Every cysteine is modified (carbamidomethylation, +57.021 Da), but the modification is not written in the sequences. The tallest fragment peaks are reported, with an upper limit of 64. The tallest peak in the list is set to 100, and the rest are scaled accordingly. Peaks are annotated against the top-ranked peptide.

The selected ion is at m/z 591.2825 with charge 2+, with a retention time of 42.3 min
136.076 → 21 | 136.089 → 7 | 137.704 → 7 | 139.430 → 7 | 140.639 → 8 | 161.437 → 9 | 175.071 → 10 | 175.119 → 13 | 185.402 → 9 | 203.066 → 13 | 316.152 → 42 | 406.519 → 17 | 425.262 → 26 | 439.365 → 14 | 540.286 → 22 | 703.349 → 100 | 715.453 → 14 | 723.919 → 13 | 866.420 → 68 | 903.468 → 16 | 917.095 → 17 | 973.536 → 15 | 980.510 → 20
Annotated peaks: 175.119 = y1; 425.262 = y3; 540.286 = y4; 703.349 = y5; 866.420 = y6; 203.066 = b2; 316.152 = b3; 175.071 = a2; 136.076 = imm(Y)
Best hit: SDLYYDIHR [99%]
Mass error: -0.7 ppm | Matched intensity: 65% | Bonds covered: 6 of 8 | Protein's organism: Homo sapiens | Observed mass: 1180.550 Da | Residues whose order the peaks leave open: S1-D2, I7-H8

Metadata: Derived from Homo sapiens. The experiment used HCD for fragmentation.